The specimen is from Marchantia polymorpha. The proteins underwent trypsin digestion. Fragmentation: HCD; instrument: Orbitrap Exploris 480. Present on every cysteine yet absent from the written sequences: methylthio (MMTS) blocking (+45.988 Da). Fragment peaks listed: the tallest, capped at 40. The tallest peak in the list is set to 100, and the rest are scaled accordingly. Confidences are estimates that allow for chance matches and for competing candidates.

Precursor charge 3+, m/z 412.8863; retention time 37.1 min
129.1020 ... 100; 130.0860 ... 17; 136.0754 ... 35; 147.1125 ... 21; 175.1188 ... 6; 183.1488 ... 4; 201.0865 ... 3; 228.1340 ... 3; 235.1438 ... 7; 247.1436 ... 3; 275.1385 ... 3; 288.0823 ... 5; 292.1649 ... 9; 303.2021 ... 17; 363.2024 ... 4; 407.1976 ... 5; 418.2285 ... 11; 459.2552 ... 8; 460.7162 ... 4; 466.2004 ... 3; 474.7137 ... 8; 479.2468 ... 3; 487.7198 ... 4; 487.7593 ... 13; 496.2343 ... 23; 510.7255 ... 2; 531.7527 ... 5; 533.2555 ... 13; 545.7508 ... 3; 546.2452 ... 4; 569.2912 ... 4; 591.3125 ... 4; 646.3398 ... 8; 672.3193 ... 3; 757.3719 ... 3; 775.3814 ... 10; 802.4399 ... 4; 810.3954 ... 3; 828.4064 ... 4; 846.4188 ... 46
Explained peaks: 147.11 = y1 +K, 303.20 = y3 +GV, 418.23 = y4 +D, 533.26 = y5 +D, 646.34 = y6 +I, 775.38 = y7 +E, 846.42 = y8 +A, 487.76 = y9++ +K, 569.29 = y10++ +Y, 591.31 = b5, 496.23 = b9++, 129.10 = y1-H2O, 130.09 = y1-NH3, 757.37 = y7-H2O, 828.41 = y8-H2O, 479.25 = y9-NH3++, 235.14 = a2, 201.09 = int AE, 288.08 = int DDG, 292.16 = int YK, 363.20 = int YKA, 136.08 = Y immonium
Putative peptide: VYKAEIDDGVK, probability 99%
Mods: none | Matched intensity: 83% | Cleavages seen: 10 of 10